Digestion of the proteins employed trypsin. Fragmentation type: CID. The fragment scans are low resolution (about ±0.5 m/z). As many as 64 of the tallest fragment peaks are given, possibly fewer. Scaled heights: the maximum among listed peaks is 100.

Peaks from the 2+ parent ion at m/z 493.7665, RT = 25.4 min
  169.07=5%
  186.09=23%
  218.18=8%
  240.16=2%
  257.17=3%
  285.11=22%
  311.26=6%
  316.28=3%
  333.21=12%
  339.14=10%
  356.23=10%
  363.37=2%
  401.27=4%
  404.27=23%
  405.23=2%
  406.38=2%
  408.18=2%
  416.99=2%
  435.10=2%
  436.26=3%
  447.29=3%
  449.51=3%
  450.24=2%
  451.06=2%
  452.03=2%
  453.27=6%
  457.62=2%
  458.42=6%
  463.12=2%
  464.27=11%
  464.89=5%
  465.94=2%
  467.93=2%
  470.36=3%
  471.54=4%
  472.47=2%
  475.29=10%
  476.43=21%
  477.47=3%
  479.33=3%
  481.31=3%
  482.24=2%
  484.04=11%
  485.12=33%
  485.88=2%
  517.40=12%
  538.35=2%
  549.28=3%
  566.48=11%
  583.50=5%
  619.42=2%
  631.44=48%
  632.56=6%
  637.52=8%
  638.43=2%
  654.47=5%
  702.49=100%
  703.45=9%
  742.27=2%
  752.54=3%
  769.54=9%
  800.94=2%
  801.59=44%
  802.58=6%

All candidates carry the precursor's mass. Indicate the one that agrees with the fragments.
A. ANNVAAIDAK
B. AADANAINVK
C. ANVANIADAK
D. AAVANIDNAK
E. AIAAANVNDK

C; ANVANIADAK. Matches among the b and y ions: 10 for A, 1 for B, 17 for C, 4 for D and 4 for E.

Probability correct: 99%
Fragment matches: 169.07 [b2-NH3], 186.09 [b2], 218.18 [y2], 257.17 [a3], 285.11 [b3], 333.21 [y3], 339.14 [b4-NH3], 356.23 [b4], 401.27 [y8 2+], 404.27 [y4], 405.23 [y4 13C], 453.27 [b5-NH3], 458.42 [y9 2+], 470.36 [b5], 485.12 [p-H2O 2+], 517.40 [y5], 583.50 [b6], 631.44 [y6], 632.56 [y6 13C], 654.47 [b7], 702.49 [y7], 703.45 [y7 13C], 769.54 [b8], 801.59 [y8], 802.58 [y8 13C]